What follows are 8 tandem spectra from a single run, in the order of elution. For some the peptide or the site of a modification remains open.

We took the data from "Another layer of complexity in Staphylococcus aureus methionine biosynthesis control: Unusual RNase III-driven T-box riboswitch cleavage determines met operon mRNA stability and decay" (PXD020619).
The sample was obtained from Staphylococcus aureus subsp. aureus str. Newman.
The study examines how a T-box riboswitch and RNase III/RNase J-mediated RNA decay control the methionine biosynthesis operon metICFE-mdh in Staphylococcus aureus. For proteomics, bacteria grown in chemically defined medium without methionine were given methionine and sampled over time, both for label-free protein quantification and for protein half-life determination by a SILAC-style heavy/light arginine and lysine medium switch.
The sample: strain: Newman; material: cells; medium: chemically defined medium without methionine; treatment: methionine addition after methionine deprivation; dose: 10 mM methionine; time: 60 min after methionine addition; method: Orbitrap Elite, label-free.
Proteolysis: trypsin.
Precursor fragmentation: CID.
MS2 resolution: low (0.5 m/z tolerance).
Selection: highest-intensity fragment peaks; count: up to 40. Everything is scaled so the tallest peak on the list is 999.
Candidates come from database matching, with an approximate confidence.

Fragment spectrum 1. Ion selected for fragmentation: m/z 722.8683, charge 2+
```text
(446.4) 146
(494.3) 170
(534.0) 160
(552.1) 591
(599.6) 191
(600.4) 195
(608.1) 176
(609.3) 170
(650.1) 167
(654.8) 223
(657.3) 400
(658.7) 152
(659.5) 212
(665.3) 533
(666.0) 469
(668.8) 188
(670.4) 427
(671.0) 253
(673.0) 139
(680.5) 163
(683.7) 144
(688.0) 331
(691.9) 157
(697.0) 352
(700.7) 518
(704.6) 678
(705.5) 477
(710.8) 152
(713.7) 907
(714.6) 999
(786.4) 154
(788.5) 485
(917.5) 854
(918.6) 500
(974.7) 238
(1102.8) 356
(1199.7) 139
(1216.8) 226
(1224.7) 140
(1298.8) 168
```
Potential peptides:
* DNLK(+57.02)EENVEAVK [fair]
* DNLKE(+57.02)ENVEAVK [speculative]
Localization is not certain.
Observed mass: 1443.722 Da
Interpreted peaks, taking the likeliest candidate:
446.4: y4
659.5: y6
788.5: y7
917.5: y8
1102.8: y9
552.1: y9(2+)
665.3: y11(2+)
657.3: b5
786.4: b6
1199.7: b10
600.4: b10(2+)
1298.8: b11
650.1: b11(2+)
713.7: parent-H2O(2+)
918.6: y8 iso1

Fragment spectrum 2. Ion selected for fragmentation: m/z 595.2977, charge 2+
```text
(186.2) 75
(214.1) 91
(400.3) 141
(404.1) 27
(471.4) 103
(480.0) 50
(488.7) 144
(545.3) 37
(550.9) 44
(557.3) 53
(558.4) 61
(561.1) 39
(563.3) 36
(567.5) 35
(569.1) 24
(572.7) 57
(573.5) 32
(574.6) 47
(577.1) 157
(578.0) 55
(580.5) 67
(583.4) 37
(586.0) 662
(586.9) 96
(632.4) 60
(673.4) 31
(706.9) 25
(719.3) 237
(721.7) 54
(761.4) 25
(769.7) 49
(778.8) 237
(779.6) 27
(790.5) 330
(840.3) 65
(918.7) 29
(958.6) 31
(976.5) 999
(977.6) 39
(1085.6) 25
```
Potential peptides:
* NVWASDIE(+57.02)AK [tentative]
* NVWASDIEAK(+57.02) [speculative]
Localization is not certain.
Observed mass: 1188.581 Da
Interpreted peaks, taking the likeliest candidate:
404.1: y3
632.4: y5
719.3: y6
790.5: y7
976.5: y8
488.7: y8(2+)
214.1: b2
400.3: b3
471.4: b4
558.4: b5
673.4: b6
958.6: y8-H2O
186.2: a2
586.0: parent-H2O(2+)
977.6: y8 iso1

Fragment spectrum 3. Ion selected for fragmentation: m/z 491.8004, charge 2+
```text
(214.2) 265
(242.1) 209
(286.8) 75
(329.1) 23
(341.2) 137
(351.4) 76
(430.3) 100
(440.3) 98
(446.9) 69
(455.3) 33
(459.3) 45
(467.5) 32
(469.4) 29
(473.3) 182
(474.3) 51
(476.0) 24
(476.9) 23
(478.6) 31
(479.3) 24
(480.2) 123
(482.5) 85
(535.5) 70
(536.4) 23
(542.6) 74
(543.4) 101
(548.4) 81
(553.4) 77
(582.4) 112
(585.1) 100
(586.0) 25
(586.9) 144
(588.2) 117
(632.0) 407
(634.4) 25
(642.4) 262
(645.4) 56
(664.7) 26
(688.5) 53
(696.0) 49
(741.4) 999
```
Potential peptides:
* (+57.02)-AIVVIPEGK [tentative]
Observed mass: 981.586 Da
Interpreted peaks:
430.3: y4
543.4: y5
642.4: y6
741.4: y7
242.1: b2
341.2: b3
440.3: b4
553.4: b5
214.2: a2

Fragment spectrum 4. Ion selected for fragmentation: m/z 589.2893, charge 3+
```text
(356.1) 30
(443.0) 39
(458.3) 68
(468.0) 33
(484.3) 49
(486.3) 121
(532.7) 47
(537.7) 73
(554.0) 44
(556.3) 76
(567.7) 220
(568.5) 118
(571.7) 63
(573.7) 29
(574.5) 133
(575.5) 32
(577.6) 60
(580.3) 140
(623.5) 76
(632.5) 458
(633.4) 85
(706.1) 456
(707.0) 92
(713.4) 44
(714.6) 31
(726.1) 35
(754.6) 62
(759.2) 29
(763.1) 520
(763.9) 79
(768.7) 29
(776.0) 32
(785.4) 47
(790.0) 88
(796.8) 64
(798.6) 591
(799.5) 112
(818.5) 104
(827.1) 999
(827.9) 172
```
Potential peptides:
* LGANFEYSVSTLH(+57.02)DR [tentative]
* LGANFEYSVSTLHD(+57.02)R [speculative]
Localization is not certain.
Observed mass: 1764.846 Da
Interpreted peaks, taking the likeliest candidate:
484.3: y3
785.4: y6
567.7: y9(2+)
632.5: y10(2+)
706.1: y11(2+)
763.1: y12(2+)
798.6: y13(2+)
827.1: y14(2+)
356.1: b4
580.3: y4-NH3
486.3: y8(2+) or b5-NH3

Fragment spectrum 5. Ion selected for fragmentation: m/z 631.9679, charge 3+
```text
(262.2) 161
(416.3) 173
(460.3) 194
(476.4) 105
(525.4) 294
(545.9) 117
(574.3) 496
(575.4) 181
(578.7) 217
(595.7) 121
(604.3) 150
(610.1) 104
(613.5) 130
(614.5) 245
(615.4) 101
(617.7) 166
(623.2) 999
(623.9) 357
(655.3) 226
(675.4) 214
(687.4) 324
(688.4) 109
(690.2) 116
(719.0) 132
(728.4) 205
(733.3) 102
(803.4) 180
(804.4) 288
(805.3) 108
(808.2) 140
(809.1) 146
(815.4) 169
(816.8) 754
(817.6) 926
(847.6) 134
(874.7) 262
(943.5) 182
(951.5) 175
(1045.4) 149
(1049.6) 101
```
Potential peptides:
* M(+15.99)SD(-18.01)EILQQFEAVKDDK [speculative]
* M(+15.99)SDE(-18.01)ILQQFEAVKDDK [speculative]
* M(+15.99)S(-18.01)DEILQQFEAVKDDK [speculative]
Localization is not certain.
Observed mass: 1892.882 Da
Interpreted peaks, taking the likeliest candidate:
262.2: y2
604.3: y5
675.4: y6
804.4: y7
951.5: y8
476.4: y8(2+)
574.3: b5
687.4: b6
815.4: b7
943.5: b8
545.9: b9(2+)
816.8: b14(2+)
874.7: b15(2+)
575.4: b5 iso1
688.4: b6 iso1
805.3: y7 iso1

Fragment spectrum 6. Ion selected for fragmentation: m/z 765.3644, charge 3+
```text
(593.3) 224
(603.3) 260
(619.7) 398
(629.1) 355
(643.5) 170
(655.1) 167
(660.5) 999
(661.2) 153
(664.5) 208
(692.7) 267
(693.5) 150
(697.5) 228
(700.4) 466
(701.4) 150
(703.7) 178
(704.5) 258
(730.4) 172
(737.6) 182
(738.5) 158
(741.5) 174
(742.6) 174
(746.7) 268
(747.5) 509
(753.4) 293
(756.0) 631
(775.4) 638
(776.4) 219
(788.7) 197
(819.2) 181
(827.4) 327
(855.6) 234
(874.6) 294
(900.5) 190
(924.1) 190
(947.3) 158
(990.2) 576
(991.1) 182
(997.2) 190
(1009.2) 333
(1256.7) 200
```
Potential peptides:
* AFLDHAMNLGADYVATGHYAR via the M+1 peak [good]
Bonds covered: 9 of 20 | Observed mass: 2293.071 Da (M+1 peak)
Interpreted peaks:
704.5: y6
775.4: y7
874.6: y8
697.5: y13(2+)
855.6: y16(2+)
924.1: y17(2+)
655.1: y18(3+)
692.7: y19(3+)
900.5: b8
1256.7: b12
629.1: b12(2+)
603.3: y5 or y11-H2O(2+)
776.4: y7 iso1

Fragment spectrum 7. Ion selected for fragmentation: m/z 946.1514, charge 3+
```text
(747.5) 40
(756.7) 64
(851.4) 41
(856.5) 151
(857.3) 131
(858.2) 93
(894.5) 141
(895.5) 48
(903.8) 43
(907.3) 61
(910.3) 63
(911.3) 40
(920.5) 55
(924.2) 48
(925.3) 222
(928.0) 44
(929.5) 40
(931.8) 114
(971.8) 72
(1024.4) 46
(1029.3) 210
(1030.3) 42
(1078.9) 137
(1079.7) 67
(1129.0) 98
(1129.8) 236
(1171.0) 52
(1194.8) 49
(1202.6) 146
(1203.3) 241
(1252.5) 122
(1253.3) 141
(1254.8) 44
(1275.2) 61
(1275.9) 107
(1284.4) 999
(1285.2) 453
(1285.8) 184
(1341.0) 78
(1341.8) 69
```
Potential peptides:
* (+57.02)-VLYM(+15.99)TVDEVSDEKVHNIITTLSEK [good]
Bonds covered: 9 of 23 | Observed mass: 2835.432 Da
Interpreted peaks:
1254.8: y11
756.7: y13(2+)
907.3: y16(2+)
1029.3: y18(2+)
1078.9: y19(2+)
1129.0: y20(2+)
1202.6: y21(2+)
1284.4: y22(2+)
856.5: y22(3+)
894.5: y23(3+)
1024.4: b8

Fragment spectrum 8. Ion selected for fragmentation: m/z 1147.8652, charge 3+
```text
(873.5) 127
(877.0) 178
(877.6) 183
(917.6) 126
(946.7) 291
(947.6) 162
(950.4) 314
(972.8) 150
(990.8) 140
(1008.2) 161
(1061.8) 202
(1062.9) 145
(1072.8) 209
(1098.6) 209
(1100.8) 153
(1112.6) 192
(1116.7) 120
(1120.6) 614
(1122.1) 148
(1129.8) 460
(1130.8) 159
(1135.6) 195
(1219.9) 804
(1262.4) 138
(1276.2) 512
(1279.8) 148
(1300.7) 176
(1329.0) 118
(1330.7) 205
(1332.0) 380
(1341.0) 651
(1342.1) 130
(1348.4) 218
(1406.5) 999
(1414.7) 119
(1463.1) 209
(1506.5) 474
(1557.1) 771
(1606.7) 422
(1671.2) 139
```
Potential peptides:
* QTVTSLMEIMYEDM(+15.99)PQN(+0.98)LAEQYEIYKEK [tentative]
* QTVTSLMEIMYEDM(+15.99)PQ(+0.98)NLAEQYEIYKEK [speculative]
* QTVTSLMEIMYEDM(+15.99)PQNLAEQ(+0.98)YEIYKEK [speculative]
Observed mass: 3440.574 Da
Interpreted peaks, taking the likeliest candidate:
1300.7: y10
877.6: y14(2+)
1072.8: y17(2+)
1219.9: y19(2+)
1341.0: y21(2+)
1406.5: y22(2+)
1463.1: y23(2+)
1506.5: y24(2+)
1557.1: y25(2+)
1606.7: y26(2+)